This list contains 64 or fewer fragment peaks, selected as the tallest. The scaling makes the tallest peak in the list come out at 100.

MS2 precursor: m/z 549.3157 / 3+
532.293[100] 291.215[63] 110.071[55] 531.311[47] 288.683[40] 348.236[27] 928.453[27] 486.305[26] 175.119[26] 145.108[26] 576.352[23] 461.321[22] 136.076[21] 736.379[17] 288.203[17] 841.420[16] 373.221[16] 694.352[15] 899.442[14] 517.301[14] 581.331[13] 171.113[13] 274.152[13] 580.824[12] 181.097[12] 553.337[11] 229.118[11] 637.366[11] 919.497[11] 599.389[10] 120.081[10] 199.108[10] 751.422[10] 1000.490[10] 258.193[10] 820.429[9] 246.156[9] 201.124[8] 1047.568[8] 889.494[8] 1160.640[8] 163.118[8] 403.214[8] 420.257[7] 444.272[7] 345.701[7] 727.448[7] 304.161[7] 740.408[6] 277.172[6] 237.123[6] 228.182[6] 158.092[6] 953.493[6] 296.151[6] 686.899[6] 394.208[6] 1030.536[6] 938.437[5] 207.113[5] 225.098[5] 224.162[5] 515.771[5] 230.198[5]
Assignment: (+144.10)-EVLLQVEDERK(+144.10) - secure, 99%
Elemental formula: C66[13C]6H124N18[15N]2O23 | Mass error: -2.3 ppm | Matched intensity: 30% | Bond coverage: 9 of 10 | Taxon: Mus musculus
Fragment assignments:
145.108: whole tag
224.162: y2 2+
246.156: a1
274.152: b1
288.683: y3 2+
291.215: y1
373.221: b2
486.305: b3
515.771: y7-NH3 2+
580.824: y8 2+
581.331: y8 2+ M+1
599.389: b4
637.366: y9 2+
686.899: y10 2+
727.448: b5
820.429: y5
919.497: y6
1030.536: y7-NH3
1160.640: y8

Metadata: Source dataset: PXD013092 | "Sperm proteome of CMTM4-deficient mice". The biological material was derived from Mus musculus. Experimental condition: material: sperm; itraq mix: Cmtm4 knockout and wild type. Protease: trypsin. The mass spectrometer used for acquisition was Q Exactive.